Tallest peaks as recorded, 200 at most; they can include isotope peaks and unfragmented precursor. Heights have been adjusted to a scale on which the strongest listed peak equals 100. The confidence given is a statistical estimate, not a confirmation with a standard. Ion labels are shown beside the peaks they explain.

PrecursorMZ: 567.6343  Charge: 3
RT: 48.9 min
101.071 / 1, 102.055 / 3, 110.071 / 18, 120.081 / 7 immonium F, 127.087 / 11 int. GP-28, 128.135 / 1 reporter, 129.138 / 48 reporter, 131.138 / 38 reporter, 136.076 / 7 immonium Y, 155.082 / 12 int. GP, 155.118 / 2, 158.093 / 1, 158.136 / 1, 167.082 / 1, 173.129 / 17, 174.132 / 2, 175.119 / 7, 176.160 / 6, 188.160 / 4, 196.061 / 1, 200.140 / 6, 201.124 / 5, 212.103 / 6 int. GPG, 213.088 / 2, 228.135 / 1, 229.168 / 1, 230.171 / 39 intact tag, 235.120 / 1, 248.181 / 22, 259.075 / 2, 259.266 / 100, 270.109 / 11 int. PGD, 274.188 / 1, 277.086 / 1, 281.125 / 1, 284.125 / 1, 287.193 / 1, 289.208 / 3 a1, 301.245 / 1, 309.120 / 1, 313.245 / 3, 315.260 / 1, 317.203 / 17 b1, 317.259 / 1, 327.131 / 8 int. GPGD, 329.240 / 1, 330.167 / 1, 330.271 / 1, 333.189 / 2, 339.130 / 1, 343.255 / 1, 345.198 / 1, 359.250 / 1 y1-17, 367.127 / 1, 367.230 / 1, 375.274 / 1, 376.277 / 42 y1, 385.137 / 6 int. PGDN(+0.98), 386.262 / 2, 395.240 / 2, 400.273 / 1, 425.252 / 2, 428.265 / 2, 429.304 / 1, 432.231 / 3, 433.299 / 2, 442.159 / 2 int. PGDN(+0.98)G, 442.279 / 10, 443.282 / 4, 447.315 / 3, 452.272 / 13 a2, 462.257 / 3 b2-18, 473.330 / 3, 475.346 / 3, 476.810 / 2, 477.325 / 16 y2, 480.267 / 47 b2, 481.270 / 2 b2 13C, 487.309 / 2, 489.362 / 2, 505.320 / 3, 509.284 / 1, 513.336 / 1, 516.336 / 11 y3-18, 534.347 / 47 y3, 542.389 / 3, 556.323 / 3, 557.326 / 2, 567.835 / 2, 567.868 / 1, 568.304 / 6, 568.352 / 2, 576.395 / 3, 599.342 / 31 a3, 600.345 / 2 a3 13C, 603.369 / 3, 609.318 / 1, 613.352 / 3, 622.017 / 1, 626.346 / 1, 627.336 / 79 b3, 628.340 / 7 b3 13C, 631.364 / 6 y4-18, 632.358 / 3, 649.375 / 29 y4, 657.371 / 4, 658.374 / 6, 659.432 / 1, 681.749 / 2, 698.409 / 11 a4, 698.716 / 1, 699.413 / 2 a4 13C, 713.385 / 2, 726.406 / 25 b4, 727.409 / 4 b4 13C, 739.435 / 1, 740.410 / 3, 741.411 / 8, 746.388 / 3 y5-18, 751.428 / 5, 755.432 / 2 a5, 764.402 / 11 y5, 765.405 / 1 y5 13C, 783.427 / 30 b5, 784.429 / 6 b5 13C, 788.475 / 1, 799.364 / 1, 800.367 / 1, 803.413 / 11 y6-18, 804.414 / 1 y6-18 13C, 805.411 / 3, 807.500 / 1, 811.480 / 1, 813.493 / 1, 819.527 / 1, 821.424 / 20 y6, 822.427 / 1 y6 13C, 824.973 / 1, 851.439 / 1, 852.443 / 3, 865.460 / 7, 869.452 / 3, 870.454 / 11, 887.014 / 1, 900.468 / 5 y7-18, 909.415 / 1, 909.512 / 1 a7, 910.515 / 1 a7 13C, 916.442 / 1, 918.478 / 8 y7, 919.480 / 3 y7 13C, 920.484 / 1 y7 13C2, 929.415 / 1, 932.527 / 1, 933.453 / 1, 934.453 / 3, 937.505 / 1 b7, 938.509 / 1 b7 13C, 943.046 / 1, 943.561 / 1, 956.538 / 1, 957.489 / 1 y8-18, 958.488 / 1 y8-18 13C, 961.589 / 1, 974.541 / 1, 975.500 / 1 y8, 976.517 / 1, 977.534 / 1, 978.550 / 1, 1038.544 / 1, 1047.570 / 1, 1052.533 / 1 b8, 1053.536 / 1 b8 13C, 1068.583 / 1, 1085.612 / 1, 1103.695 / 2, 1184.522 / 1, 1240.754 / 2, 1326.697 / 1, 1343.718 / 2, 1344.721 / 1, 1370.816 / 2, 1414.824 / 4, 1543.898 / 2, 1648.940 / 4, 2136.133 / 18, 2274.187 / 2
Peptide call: (+229.16)-SYFVGPGDN(+0.98)GTK(+229.16)
Certainty: 0.99
PTMs: a TMT 6/10/11-plex tag on the N-terminus, deamidation on N9 and a TMT 6/10/11-plex tag on K12
Monoisotopic mass: 1699.8823 Da
Matched intensity: 62%
Backbone bonds with an ion: 11 of 11
Protein: Non-homologous end joining protein Ku (ku, O34859)
Protein positions: 127-138
Protein's organism: Bacillus subtilis
Neutral mass: 1699.881 Da

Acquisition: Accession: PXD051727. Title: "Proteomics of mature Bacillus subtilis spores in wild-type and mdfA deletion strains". The specimen is from Bacillus subtilis PY79. Sample conditions: strain: PY79; material: mature spores; extract: high pH reversed-phase peptide fraction; fraction: 4. Proteolysis was carried out with trypsin. The instrument was Orbitrap Fusion.